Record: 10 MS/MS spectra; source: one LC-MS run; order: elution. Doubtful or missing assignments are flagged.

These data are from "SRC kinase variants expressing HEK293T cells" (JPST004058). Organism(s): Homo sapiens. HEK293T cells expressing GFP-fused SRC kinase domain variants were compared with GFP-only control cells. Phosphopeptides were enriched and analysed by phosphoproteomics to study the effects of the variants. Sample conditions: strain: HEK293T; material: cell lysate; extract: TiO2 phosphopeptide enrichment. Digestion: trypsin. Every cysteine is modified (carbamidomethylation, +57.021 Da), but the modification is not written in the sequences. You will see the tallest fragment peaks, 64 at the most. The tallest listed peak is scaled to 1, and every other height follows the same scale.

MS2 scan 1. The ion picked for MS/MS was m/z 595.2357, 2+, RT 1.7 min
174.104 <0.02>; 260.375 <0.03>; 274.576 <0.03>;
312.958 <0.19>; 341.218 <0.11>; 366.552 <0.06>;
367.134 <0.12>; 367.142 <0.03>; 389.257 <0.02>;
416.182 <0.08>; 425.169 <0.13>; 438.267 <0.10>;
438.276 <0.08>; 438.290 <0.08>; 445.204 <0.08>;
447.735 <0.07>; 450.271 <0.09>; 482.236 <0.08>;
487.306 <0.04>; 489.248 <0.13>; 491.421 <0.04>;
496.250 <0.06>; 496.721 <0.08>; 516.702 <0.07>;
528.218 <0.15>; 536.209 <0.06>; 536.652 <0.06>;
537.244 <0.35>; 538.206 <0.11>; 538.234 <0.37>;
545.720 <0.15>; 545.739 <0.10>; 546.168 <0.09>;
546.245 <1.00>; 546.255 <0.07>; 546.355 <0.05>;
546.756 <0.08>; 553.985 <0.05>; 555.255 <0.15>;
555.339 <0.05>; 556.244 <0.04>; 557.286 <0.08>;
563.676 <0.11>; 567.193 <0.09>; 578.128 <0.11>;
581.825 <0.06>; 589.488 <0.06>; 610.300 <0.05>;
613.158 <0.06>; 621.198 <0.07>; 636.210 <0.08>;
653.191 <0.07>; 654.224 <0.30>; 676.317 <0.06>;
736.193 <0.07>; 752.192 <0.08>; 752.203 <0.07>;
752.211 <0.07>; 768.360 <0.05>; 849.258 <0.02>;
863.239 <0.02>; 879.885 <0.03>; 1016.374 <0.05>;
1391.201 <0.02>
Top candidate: S(+79.97)RSS(+79.97)SSPPPK
Est. probability: 15%
Close rivals: S(+79.97)RSSS(+79.97)SPPPK 15%; S(+79.97)RSSSS(+79.97)PPPK 15%; S(+79.97)RS(+79.97)SSSPPPK 15%; none of these 40%
The peaks do not settle the modification site.
Marked peaks (top candidate):
174.104 <0.02> = ?; 260.375 <0.03> = ?; 274.576 <0.03> = ?;
312.958 <0.19> = ?; 341.218 <0.11> = y3+; 366.552 <0.06> = ?;
367.134 <0.12> = ?; 367.142 <0.03> = ?; 389.257 <0.02> = ?;
416.182 <0.08> = ?; 425.169 <0.13> = y8-NH3++; 438.267 <0.10> = y4+;
438.276 <0.08> = ?; 438.290 <0.08> = ?; 445.204 <0.08> = ?;
447.735 <0.07> = ?; 450.271 <0.09> = ?; 482.236 <0.08> = ?;
487.306 <0.04> = ?; 489.248 <0.13> = ?; 491.421 <0.04> = ?;
496.250 <0.06> = ?; 496.721 <0.08> = ?; 516.702 <0.07> = ?;
528.218 <0.15> = ?; 536.209 <0.06> = ?; 536.652 <0.06> = ?;
537.244 <0.35> = ?; 538.206 <0.11> = ?; 538.234 <0.37> = ?;
545.720 <0.15> = ?; 545.739 <0.10> = ?; 546.168 <0.09> = ?;
546.245 <1.00> = p-H3PO4++; 546.255 <0.07> = ?; 546.355 <0.05> = ?;
546.756 <0.08> = ?; 553.985 <0.05> = ?; 555.255 <0.15> = ?;
555.339 <0.05> = ?; 556.244 <0.04> = ?; 557.286 <0.08> = ?;
563.676 <0.11> = ?; 567.193 <0.09> = b5-H3PO4+; 578.128 <0.11> = b4+;
581.825 <0.06> = ?; 589.488 <0.06> = ?; 610.300 <0.05> = ?;
613.158 <0.06> = ?; 621.198 <0.07> = ?; 636.210 <0.08> = ?;
653.191 <0.07> = ?; 654.224 <0.30> = b6-H3PO4+; 676.317 <0.06> = ?;
736.193 <0.07> = ?; 752.192 <0.08> = ?; 752.203 <0.07> = b6+;
752.211 <0.07> = ?; 768.360 <0.05> = ?; 849.258 <0.02> = b7+;
863.239 <0.02> = ?; 879.885 <0.03> = ?; 1016.374 <0.05> = ?;
1391.201 <0.02> = ?

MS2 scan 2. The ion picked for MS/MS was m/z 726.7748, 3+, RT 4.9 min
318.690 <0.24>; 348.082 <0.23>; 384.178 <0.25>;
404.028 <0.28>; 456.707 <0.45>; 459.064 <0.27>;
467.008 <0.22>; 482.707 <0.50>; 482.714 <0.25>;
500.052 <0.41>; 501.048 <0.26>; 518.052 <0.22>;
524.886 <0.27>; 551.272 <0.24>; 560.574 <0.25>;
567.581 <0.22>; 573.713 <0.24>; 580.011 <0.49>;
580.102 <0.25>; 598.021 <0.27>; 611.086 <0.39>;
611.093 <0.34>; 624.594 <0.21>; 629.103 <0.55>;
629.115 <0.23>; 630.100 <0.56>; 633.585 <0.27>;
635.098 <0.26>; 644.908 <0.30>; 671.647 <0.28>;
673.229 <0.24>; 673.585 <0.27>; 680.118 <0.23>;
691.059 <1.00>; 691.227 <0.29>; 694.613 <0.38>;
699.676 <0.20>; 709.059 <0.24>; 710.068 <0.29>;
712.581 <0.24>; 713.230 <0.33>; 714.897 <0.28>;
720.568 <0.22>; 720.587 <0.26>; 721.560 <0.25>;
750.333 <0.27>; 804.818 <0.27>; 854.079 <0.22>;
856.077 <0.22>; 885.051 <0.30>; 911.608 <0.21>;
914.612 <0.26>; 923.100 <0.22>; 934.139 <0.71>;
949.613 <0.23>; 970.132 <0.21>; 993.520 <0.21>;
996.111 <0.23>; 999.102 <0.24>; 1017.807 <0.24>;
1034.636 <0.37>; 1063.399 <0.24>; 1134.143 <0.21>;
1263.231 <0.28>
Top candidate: not identified

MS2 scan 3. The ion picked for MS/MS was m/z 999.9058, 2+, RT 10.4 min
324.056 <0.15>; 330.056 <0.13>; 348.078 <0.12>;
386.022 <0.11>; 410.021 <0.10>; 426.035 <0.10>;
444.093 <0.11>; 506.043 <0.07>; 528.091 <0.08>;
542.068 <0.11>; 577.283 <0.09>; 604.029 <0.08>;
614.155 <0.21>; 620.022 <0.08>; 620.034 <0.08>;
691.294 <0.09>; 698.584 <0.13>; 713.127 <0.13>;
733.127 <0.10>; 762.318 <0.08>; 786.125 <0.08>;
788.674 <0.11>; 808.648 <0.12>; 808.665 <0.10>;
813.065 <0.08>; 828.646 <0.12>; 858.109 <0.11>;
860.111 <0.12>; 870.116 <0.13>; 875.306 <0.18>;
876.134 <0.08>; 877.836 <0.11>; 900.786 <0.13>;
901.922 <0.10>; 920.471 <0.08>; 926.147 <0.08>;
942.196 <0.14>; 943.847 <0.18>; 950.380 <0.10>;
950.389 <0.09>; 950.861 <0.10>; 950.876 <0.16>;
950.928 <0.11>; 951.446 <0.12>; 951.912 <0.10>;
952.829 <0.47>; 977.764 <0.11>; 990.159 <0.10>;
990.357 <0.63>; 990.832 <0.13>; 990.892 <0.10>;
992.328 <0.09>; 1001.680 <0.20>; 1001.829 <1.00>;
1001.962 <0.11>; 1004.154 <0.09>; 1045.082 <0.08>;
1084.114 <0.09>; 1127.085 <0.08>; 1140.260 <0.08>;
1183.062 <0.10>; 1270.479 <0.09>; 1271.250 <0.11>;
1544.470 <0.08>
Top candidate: no confident match

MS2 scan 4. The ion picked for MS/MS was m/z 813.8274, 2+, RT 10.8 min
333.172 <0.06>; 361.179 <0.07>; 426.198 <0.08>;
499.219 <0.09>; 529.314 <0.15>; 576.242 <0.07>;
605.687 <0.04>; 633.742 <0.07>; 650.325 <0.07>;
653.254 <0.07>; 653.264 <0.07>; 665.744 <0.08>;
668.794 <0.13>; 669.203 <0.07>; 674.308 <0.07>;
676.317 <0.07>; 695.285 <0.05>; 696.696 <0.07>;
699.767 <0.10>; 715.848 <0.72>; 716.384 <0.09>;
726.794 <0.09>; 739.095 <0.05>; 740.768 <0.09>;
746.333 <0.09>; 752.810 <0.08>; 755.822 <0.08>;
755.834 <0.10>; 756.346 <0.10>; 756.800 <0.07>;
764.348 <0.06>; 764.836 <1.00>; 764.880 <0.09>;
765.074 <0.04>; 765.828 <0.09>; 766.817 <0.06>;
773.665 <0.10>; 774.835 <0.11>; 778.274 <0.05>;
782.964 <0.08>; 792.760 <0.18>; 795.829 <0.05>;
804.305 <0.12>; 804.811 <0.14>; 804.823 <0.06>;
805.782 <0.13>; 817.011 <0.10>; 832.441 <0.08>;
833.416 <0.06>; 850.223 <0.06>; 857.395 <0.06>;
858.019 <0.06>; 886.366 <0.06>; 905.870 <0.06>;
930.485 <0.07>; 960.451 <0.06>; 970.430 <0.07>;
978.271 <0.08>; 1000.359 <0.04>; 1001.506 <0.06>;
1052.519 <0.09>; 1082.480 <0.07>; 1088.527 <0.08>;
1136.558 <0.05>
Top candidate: SSSVS(+79.97)SSAASS(+79.97)PERK
Est. probability: 45%
Close rivals: SSS(+79.97)VSSSAASS(+79.97)PERK 15%; S(+79.97)SSVSSSAASS(+79.97)PERK 5%; SSSVSSSAAS(+79.97)S(+79.97)PERK 5%; none of these 30%
The peaks do not settle the modification site.
Marked peaks (top candidate):
333.172 <0.06> = ?; 361.179 <0.07> = b4+; 426.198 <0.08> = ?;
499.219 <0.09> = ?; 529.314 <0.15> = y4+; 576.242 <0.07> = ?;
605.687 <0.04> = ?; 633.742 <0.07> = y11++; 650.325 <0.07> = ?;
653.254 <0.07> = ?; 653.264 <0.07> = ?; 665.744 <0.08> = ?;
668.794 <0.13> = ?; 669.203 <0.07> = ?; 674.308 <0.07> = ?;
676.317 <0.07> = ?; 695.285 <0.05> = ?; 696.696 <0.07> = ?;
699.767 <0.10> = ?; 715.848 <0.72> = ?; 716.384 <0.09> = ?;
726.794 <0.09> = y13++; 739.095 <0.05> = ?; 740.768 <0.09> = b14++;
746.333 <0.09> = b9-H3PO4+; 752.810 <0.08> = ?; 755.822 <0.08> = ?;
755.834 <0.10> = ?; 756.346 <0.10> = ?; 756.800 <0.07> = ?;
764.348 <0.06> = ?; 764.836 <1.00> = p-H3PO4++; 764.880 <0.09> = ?;
765.074 <0.04> = ?; 765.828 <0.09> = ?; 766.817 <0.06> = ?;
773.665 <0.10> = ?; 774.835 <0.11> = ?; 778.274 <0.05> = ?;
782.964 <0.08> = ?; 792.760 <0.18> = ?; 795.829 <0.05> = ?;
804.305 <0.12> = ?; 804.811 <0.14> = ?; 804.823 <0.06> = p-H2O++;
805.782 <0.13> = ?; 817.011 <0.10> = ?; 832.441 <0.08> = ?;
833.416 <0.06> = ?; 850.223 <0.06> = ?; 857.395 <0.06> = ?;
858.019 <0.06> = ?; 886.366 <0.06> = ?; 905.870 <0.06> = ?;
930.485 <0.07> = ?; 960.451 <0.06> = ?; 970.430 <0.07> = ?;
978.271 <0.08> = ?; 1000.359 <0.04> = b11-H3PO4+; 1001.506 <0.06> = y10-H3PO4+;
1052.519 <0.09> = ?; 1082.480 <0.07> = ?; 1088.527 <0.08> = ?;
1136.558 <0.05> = ?

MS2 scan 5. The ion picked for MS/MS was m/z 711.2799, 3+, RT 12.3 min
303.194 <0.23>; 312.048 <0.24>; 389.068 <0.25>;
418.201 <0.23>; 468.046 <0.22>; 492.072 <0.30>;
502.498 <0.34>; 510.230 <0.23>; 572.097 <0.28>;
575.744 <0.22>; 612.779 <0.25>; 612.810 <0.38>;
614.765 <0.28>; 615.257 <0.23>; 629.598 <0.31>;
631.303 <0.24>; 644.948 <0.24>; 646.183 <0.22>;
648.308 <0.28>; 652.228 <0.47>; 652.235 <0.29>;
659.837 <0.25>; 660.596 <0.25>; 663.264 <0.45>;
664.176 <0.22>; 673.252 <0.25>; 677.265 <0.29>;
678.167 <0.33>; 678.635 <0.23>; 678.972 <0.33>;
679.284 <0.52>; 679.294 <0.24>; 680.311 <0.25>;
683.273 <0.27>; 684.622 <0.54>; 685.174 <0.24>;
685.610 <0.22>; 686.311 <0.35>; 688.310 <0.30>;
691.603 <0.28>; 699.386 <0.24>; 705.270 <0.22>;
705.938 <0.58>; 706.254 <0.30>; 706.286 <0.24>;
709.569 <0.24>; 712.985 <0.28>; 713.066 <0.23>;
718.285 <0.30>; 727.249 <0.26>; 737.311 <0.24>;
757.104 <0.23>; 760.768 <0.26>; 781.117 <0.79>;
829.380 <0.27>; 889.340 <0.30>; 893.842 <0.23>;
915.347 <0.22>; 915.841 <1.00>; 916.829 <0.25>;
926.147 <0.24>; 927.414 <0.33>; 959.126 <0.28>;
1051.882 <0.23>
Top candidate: SGGQVRDEY(+79.97)RQDY(+79.97)DAGR
Est. probability: 90%
Chemical formula: C80H124N28O37P2 | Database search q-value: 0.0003
Marked peaks:
303.194 <0.23> = ?; 312.048 <0.24> = ?; 389.068 <0.25> = ?;
418.201 <0.23> = y4+; 468.046 <0.22> = ?; 492.072 <0.30> = ?;
502.498 <0.34> = ?; 510.230 <0.23> = ?; 572.097 <0.28> = ?;
575.744 <0.22> = ?; 612.779 <0.25> = ?; 612.810 <0.38> = ?;
614.765 <0.28> = b10++; 615.257 <0.23> = ?; 629.598 <0.31> = ?;
631.303 <0.24> = ?; 644.948 <0.24> = ?; 646.183 <0.22> = ?;
648.308 <0.28> = ?; 652.228 <0.47> = y9++; 652.235 <0.29> = ?;
659.837 <0.25> = ?; 660.596 <0.25> = ?; 663.264 <0.45> = y15+++;
664.176 <0.22> = ?; 673.252 <0.25> = ?; 677.265 <0.29> = ?;
678.167 <0.33> = ?; 678.635 <0.23> = ?; 678.972 <0.33> = ?;
679.284 <0.52> = ?; 679.294 <0.24> = ?; 680.311 <0.25> = ?;
683.273 <0.27> = ?; 684.622 <0.54> = ?; 685.174 <0.24> = ?;
685.610 <0.22> = ?; 686.311 <0.35> = ?; 688.310 <0.30> = ?;
691.603 <0.28> = ?; 699.386 <0.24> = ?; 705.270 <0.22> = p-H2O+++;
705.938 <0.58> = ?; 706.254 <0.30> = ?; 706.286 <0.24> = ?;
709.569 <0.24> = ?; 712.985 <0.28> = ?; 713.066 <0.23> = ?;
718.285 <0.30> = ?; 727.249 <0.26> = ?; 737.311 <0.24> = ?;
757.104 <0.23> = ?; 760.768 <0.26> = ?; 781.117 <0.79> = ?;
829.380 <0.27> = b8+; 889.340 <0.30> = ?; 893.842 <0.23> = ?;
915.347 <0.22> = b14++; 915.841 <1.00> = ?; 916.829 <0.25> = ?;
926.147 <0.24> = ?; 927.414 <0.33> = ?; 959.126 <0.28> = ?;
1051.882 <0.23> = ?

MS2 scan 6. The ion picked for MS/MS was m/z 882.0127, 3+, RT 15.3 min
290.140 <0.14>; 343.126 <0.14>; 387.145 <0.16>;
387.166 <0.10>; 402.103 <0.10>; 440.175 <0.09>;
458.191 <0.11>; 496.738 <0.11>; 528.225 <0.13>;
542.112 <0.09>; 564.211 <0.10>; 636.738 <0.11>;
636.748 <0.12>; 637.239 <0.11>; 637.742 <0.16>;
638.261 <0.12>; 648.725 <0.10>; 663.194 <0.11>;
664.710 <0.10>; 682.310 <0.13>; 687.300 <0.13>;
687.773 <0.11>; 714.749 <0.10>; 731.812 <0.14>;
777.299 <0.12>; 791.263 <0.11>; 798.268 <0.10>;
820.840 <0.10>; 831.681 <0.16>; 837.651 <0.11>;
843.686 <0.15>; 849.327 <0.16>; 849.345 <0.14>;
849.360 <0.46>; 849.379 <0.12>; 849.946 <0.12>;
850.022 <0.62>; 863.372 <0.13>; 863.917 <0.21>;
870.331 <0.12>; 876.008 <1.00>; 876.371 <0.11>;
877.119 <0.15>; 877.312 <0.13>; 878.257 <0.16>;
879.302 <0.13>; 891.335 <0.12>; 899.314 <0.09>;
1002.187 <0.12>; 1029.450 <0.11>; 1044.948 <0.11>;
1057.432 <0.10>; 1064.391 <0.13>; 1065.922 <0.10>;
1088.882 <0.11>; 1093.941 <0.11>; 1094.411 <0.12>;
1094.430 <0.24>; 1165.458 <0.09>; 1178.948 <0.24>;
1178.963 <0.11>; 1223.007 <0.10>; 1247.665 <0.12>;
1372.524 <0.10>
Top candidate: EGEAAGGDHETESTS(+79.97)DKETDIDDR
Est. probability: 65%
Close rivals: EGEAAGGDHETEST(+79.97)SDKETDIDDR 15%; EGEAAGGDHETES(+79.97)TSDKETDIDDR 10%; none of these 10%
The peaks do not settle the modification site.
Marked peaks (top candidate):
290.140 <0.14> = ?; 343.126 <0.14> = ?; 387.145 <0.16> = b4+;
387.166 <0.10> = y3-H2O+; 402.103 <0.10> = ?; 440.175 <0.09> = b5-H2O+;
458.191 <0.11> = b5+; 496.738 <0.11> = ?; 528.225 <0.13> = ?;
542.112 <0.09> = ?; 564.211 <0.10> = ?; 636.738 <0.11> = ?;
636.748 <0.12> = ?; 637.239 <0.11> = y10++; 637.742 <0.16> = y10++ M+1;
638.261 <0.12> = ?; 648.725 <0.10> = ?; 663.194 <0.11> = ?;
664.710 <0.10> = ?; 682.310 <0.13> = y12-H3PO4++; 687.300 <0.13> = ?;
687.773 <0.11> = y11++; 714.749 <0.10> = ?; 731.812 <0.14> = ?;
777.299 <0.12> = ?; 791.263 <0.11> = ?; 798.268 <0.10> = ?;
820.840 <0.10> = ?; 831.681 <0.16> = ?; 837.651 <0.11> = ?;
843.686 <0.15> = ?; 849.327 <0.16> = ?; 849.345 <0.14> = p-H3PO4+++;
849.360 <0.46> = ?; 849.379 <0.12> = ?; 849.946 <0.12> = ?;
850.022 <0.62> = ?; 863.372 <0.13> = y7+; 863.917 <0.21> = ?;
870.331 <0.12> = ?; 876.008 <1.00> = p-H2O+++; 876.371 <0.11> = ?;
877.119 <0.15> = ?; 877.312 <0.13> = ?; 878.257 <0.16> = ?;
879.302 <0.13> = ?; 891.335 <0.12> = b17++; 899.314 <0.09> = ?;
1002.187 <0.12> = ?; 1029.450 <0.11> = ?; 1044.948 <0.11> = y19-H3PO4++;
1057.432 <0.10> = ?; 1064.391 <0.13> = ?; 1065.922 <0.10> = ?;
1088.882 <0.11> = ?; 1093.941 <0.11> = y19++; 1094.411 <0.12> = ?;
1094.430 <0.24> = ?; 1165.458 <0.09> = b12-H2O+; 1178.948 <0.24> = ?;
1178.963 <0.11> = ?; 1223.007 <0.10> = ?; 1247.665 <0.12> = ?;
1372.524 <0.10> = ?

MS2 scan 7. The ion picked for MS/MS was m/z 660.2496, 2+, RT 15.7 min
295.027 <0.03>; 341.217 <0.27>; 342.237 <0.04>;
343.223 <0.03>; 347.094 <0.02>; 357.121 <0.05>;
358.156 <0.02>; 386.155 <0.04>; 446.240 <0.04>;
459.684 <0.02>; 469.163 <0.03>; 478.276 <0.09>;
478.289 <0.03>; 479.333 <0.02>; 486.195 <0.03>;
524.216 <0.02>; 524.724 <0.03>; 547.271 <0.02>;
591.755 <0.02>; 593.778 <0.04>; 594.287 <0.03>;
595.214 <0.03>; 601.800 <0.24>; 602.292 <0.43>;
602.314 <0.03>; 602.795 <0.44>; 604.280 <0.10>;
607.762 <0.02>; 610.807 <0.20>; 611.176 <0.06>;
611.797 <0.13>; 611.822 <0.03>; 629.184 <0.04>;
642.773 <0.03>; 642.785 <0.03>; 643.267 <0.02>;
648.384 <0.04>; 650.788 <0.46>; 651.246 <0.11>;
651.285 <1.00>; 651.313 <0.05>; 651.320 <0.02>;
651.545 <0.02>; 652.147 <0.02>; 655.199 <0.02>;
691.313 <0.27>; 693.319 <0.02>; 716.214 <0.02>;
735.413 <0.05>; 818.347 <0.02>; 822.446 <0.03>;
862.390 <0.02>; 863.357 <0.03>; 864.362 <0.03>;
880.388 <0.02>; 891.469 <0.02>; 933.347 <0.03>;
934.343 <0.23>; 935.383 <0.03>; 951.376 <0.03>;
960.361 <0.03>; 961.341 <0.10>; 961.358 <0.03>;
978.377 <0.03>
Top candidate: unassigned

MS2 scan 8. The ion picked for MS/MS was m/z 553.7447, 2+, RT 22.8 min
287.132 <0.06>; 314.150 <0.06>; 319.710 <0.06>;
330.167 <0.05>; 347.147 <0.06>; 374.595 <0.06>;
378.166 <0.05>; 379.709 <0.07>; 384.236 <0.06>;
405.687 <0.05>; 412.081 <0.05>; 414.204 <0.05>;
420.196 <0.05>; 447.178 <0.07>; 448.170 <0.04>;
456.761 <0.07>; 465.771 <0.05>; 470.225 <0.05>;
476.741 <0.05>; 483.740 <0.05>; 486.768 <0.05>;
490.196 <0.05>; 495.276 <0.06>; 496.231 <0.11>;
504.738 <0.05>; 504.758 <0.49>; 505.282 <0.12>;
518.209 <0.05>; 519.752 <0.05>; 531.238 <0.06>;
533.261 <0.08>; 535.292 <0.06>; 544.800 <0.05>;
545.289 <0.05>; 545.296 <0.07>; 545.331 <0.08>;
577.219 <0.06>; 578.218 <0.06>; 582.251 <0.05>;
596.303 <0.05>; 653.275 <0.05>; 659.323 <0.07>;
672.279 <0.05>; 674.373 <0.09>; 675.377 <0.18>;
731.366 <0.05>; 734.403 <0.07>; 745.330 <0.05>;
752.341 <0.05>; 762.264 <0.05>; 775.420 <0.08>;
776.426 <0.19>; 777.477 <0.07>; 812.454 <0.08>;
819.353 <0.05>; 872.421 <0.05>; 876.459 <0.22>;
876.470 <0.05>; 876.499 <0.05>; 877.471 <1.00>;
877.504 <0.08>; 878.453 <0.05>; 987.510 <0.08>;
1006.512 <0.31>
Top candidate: no confident match
Several fragments fit a peptide of similar m/z: VETTEDLVAK (2+), giving b3+ 330.17, y5+ 545.33, y6+ 674.37, y7+ 775.42, y8+ 876.47

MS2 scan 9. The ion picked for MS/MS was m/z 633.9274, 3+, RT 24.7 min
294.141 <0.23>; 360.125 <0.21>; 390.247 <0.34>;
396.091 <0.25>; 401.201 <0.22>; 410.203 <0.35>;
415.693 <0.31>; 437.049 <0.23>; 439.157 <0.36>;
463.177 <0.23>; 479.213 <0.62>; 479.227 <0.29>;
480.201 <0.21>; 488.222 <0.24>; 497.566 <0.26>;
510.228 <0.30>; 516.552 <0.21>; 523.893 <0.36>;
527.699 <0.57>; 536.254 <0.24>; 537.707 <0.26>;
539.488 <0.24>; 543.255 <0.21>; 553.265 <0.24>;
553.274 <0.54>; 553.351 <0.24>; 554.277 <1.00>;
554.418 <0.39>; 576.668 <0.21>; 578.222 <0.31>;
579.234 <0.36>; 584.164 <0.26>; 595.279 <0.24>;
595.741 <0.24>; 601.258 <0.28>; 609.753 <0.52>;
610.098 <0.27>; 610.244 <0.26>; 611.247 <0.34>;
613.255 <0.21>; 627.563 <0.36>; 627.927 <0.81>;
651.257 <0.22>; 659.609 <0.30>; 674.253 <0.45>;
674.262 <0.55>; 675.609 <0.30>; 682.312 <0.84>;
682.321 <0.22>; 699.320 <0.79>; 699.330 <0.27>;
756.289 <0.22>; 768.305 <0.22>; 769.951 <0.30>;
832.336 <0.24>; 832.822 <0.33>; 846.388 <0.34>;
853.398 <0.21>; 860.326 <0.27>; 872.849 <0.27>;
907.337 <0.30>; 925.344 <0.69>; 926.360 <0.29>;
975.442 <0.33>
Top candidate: no reliable match

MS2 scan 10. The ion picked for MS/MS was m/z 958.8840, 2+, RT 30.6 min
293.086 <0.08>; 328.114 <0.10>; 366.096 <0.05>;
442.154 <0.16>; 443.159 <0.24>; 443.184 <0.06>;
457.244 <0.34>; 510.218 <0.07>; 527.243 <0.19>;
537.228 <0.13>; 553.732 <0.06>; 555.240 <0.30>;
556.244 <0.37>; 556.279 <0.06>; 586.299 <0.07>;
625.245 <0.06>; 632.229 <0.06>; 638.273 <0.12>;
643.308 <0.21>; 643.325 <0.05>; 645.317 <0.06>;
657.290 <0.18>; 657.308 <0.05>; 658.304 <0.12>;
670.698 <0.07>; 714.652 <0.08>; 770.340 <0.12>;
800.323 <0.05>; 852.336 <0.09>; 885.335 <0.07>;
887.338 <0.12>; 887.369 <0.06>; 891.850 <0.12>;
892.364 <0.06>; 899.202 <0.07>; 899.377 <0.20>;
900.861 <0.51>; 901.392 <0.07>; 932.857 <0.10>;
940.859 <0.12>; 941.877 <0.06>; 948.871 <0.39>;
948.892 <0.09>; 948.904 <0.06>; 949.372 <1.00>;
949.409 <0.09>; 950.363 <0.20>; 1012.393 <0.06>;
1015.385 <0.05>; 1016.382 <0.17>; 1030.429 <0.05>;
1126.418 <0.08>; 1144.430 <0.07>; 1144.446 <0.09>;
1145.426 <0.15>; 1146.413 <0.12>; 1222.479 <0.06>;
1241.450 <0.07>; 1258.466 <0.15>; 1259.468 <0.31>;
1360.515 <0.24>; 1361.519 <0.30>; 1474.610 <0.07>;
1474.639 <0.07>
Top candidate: not identified